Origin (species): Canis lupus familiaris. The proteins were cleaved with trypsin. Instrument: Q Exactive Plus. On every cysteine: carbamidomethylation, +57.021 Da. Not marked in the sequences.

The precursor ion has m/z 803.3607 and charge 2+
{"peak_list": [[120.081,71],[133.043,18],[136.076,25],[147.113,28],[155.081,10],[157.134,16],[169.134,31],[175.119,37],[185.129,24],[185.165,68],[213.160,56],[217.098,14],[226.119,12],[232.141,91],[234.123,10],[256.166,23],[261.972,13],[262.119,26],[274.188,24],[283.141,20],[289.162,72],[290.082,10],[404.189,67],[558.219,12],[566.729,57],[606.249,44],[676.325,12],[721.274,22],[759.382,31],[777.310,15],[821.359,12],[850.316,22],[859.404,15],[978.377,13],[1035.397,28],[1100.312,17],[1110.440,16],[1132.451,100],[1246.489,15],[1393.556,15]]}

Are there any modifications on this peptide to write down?
The answer is no.

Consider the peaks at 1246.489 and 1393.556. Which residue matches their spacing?
A difference of 147.067 is observed; it matches phenylalanine (F), residue mass 147.068.

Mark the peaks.
120.081 is immonium F, 155.081 is internal-PG, 175.119 is y(1), 185.165 is a(2), 213.160 is b(2), 232.141 is y(2), 234.123 is internal-FN-CO, 262.119 is internal-FN, 283.141 is internal-PGQ, 404.189 is y(4), 558.219 is y(11)-NH3^2, 566.729 is y(11)^2, 606.249 is y(6), 721.274 is y(7), 850.316 is y(8), 978.377 is y(9), 1035.397 is y(10), 1132.451 is y(11), 1246.489 is y(12), 1393.556 is y(13)

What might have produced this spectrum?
{"LVFNPGQEDSDGDGR": "near certain, 99%"}

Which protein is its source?
Thrombospondin-2 (THBS2, A0A8I3NB75), residues 969 to 983.

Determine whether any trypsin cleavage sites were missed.
Missed sites: 0.

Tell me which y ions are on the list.
y1, y2, y4, y6, y7, y8, y9, y10, y11, y12 and y13.